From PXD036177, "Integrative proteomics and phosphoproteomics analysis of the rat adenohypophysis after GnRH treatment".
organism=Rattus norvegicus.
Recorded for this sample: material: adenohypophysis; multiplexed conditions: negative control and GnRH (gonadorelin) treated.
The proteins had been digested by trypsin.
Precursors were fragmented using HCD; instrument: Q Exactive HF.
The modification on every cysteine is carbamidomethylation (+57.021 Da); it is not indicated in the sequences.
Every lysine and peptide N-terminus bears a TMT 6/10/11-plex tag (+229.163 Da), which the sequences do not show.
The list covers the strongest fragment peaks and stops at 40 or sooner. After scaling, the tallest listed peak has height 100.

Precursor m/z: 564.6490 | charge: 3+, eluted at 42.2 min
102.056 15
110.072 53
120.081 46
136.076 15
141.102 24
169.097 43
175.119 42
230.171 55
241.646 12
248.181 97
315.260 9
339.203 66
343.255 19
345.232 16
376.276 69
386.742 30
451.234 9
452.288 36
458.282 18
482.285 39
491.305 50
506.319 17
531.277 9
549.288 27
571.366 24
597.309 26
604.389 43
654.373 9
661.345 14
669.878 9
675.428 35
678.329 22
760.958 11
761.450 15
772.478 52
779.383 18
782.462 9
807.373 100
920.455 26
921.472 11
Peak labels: 376.276: y1, 491.305: y2, 604.389: y3, 675.428: y4, 772.478: y5, 386.742: y5²⁺, 549.288: b2, 678.329: b3, 807.373: b4, 920.455: b5, 531.277: b2-H2O, 779.383: a4, 102.056: immonium E, 230.171: whole tag
Proposed peptides:
#1 TW[Dioxidation]EEIPALDK - 90%
PTMs: dioxidation on W2
Precursor error: +4.0 ppm
Matched intensity: 44%
Backbone bonds with an ion: 8 of 9
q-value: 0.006
Species: Escherichia coli
Precursor neutral mass: 1690.925 Da